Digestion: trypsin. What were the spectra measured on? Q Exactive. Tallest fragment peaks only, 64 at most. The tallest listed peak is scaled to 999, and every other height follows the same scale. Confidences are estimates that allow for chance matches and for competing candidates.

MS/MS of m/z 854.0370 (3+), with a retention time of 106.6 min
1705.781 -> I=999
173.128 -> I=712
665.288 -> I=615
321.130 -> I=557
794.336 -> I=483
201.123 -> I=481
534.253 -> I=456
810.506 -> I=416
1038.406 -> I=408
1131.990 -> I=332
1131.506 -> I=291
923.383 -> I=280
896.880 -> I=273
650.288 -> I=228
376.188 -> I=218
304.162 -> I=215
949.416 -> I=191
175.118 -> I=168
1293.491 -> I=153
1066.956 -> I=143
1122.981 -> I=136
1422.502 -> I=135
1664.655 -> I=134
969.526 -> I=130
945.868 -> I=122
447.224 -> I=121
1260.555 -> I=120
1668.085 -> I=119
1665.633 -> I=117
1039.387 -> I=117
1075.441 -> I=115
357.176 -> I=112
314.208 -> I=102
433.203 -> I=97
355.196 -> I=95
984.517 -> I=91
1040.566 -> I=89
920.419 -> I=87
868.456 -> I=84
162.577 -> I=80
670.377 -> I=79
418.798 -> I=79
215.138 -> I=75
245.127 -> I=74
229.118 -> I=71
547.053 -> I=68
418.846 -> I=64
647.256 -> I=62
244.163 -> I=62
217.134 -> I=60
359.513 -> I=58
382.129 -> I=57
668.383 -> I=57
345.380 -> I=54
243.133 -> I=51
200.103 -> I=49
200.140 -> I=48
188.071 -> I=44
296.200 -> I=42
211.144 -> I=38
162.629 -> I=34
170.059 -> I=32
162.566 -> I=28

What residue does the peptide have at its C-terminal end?
Arginine, symbol R.

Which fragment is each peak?
173.128 a2, 175.118 y1, 201.123 b2, 215.138 internal LE-CO, 243.133 internal LE, 296.200 b3-H2O, 304.162 y2, 314.208 b3, 357.176 internal LEN, 433.203 y3, 534.253 y4, 647.256 y11-H3PO4(2+), 665.288 y5, 670.377 b6, 794.336 y6, 896.880 y15-H3PO4(2+), 923.383 y7, 945.868 y15(2+), 1038.406 y8, 1131.506 y19-H3PO4(2+), 1293.491 y11-H3PO4, 1664.655 y14-H3PO4

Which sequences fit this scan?
SLLENIKLEEGS(ph)EDEEMTEER
Reliability: 99%